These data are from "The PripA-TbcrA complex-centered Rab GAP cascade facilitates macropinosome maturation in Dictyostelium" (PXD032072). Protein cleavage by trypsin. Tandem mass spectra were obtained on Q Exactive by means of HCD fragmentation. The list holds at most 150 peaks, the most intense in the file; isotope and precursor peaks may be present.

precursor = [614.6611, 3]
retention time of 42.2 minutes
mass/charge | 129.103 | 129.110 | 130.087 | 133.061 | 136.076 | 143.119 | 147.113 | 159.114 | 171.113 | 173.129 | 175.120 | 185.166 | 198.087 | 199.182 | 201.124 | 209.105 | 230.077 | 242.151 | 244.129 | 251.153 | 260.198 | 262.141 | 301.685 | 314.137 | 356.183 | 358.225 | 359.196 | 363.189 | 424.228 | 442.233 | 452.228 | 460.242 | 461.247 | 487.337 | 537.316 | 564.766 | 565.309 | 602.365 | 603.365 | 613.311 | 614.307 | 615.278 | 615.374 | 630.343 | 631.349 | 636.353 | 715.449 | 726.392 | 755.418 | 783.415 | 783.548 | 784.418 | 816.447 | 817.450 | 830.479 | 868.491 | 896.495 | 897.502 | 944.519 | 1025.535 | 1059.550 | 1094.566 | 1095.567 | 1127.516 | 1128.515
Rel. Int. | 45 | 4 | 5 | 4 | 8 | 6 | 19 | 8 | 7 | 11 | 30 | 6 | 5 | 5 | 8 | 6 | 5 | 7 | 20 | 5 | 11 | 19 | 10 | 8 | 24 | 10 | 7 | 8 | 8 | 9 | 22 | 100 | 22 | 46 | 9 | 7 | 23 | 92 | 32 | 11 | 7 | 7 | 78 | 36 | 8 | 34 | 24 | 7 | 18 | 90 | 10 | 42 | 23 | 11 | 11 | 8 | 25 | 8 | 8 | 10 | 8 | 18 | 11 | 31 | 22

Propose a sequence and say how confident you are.
SGVAHLAFDNDIDALKR - 99%

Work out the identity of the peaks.
143.119 [internal VA-CO], 171.113 [internal VA], 175.120 [y1], 209.105 [internal AH], 230.077 [internal DN], 244.129 [b3], 251.153 [internal HL], 301.685 [y5++], 358.225 [y6++], 452.228 [b5], 487.337 [y4], 537.316 [a6], 565.309 [b6], 602.365 [y5], 603.365 [y5 isotope], 636.353 [b7], 715.449 [y6], 755.418 [a8], 783.415 [b8], 784.418 [b8 isotope], 830.479 [y7], 944.519 [y8], 1059.550 [y9], 1127.516 [b11], 1128.515 [b11 isotope]